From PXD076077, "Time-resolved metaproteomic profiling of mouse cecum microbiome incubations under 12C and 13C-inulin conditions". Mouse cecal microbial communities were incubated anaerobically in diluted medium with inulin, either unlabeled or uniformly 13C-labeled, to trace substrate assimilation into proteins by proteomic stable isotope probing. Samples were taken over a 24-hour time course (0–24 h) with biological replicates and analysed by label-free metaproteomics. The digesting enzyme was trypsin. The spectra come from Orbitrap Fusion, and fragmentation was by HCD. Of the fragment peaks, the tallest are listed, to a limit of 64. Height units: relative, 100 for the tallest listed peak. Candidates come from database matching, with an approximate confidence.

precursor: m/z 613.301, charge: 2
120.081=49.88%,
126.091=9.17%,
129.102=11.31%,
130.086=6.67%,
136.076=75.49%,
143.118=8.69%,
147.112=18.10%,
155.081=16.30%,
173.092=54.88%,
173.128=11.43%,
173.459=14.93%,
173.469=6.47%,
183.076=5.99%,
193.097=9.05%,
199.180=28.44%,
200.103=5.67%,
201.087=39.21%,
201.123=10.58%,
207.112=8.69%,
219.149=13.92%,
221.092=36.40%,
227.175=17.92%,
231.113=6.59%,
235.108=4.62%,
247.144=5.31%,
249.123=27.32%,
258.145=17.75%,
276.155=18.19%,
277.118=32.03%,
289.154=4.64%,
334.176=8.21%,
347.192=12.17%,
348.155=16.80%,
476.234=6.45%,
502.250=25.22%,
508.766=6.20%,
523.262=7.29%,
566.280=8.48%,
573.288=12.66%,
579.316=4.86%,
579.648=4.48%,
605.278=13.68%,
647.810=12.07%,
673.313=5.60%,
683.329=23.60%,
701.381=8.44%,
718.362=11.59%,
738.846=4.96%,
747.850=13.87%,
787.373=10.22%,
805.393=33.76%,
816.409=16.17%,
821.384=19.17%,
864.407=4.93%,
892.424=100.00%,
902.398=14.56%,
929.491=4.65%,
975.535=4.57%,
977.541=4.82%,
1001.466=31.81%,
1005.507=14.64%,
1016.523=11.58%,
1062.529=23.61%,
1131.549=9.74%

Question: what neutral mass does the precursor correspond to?
Subtract 1.00728 from the m/z and multiply the result by 2: 1224.587 Da.

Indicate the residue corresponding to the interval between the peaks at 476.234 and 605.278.
Gap 129.044: glutamate (E), residue mass 129.043.

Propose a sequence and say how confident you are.
* YGISSIEEAEK (confidence 99%)

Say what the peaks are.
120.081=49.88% unassigned,
126.091=9.17% unassigned,
129.102=11.31% y1-H2O+,
130.086=6.67% y1-NH3+,
136.076=75.49% Y immonium,
143.118=8.69% unassigned,
147.112=18.10% y1+,
155.081=16.30% unassigned,
173.092=54.88% unassigned,
173.128=11.43% unassigned,
173.459=14.93% unassigned,
173.469=6.47% unassigned,
183.076=5.99% unassigned,
193.097=9.05% a2+,
199.180=28.44% unassigned,
200.103=5.67% unassigned,
201.087=39.21% unassigned,
201.123=10.58% unassigned,
207.112=8.69% unassigned,
219.149=13.92% unassigned,
221.092=36.40% b2+,
227.175=17.92% unassigned,
231.113=6.59% unassigned,
235.108=4.62% unassigned,
247.144=5.31% unassigned,
249.123=27.32% unassigned,
258.145=17.75% y2-H2O+,
276.155=18.19% y2+,
277.118=32.03% unassigned,
289.154=4.64% unassigned,
334.176=8.21% b3+,
347.192=12.17% y3+,
348.155=16.80% unassigned,
476.234=6.45% y4+,
502.250=25.22% unassigned,
508.766=6.20% unassigned,
523.262=7.29% unassigned,
566.280=8.48% unassigned,
573.288=12.66% unassigned,
579.316=4.86% unassigned,
579.648=4.48% unassigned,
605.278=13.68% y5+,
647.810=12.07% unassigned,
673.313=5.60% unassigned,
683.329=23.60% unassigned,
701.381=8.44% unassigned,
718.362=11.59% y6+,
738.846=4.96% unassigned,
747.850=13.87% unassigned,
787.373=10.22% unassigned,
805.393=33.76% y7+,
816.409=16.17% unassigned,
821.384=19.17% unassigned,
864.407=4.93% unassigned,
892.424=100.00% y8+,
902.398=14.56% unassigned,
929.491=4.65% unassigned,
975.535=4.57% unassigned,
977.541=4.82% unassigned,
1001.466=31.81% unassigned,
1005.507=14.64% y9+,
1016.523=11.58% unassigned,
1062.529=23.61% y10+,
1131.549=9.74% unassigned